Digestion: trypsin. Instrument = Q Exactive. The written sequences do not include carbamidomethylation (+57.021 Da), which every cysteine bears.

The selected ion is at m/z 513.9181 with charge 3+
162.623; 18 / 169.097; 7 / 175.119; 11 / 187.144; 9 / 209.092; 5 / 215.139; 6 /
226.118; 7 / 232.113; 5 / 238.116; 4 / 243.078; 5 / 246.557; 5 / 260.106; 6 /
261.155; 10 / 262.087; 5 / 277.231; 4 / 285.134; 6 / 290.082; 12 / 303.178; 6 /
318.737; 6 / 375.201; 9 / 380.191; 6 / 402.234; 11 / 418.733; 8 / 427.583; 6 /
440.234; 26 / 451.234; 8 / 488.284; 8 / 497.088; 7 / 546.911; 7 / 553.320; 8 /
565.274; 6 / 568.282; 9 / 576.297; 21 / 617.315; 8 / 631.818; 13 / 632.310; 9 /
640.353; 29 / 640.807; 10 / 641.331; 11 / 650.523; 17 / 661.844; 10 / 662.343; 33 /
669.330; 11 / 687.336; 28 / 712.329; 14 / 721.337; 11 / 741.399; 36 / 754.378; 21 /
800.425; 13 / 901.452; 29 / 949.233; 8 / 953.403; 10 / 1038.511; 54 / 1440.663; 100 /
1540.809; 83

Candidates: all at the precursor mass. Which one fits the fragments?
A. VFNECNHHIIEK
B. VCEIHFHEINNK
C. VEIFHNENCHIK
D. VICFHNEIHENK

Option B. Matching the b and y ions to the spectrum gives 1 for A, 11 for B, 1 for C and 3 for D.

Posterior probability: 0.99
Fragment matches:
  261.155 y2
  375.201 y3
  488.284 y4
  617.315 y5
  754.378 y6
  901.452 y7
  451.234 y7++
  1038.511 y8
  576.297 y9++
  1440.663 y11
  260.106 b2
  631.818 y10-H2O++
  632.310 y10-NH3++
  712.329 y11-NH3++
  232.113 a2
  380.191 internal EIH
Probable second peptide in the scan: NRVESTLTSLHQR [z=3] - y1 175.119, y2 303.178, y3 440.234, y4 553.320, y5 640.353, y6 741.399, b7 800.425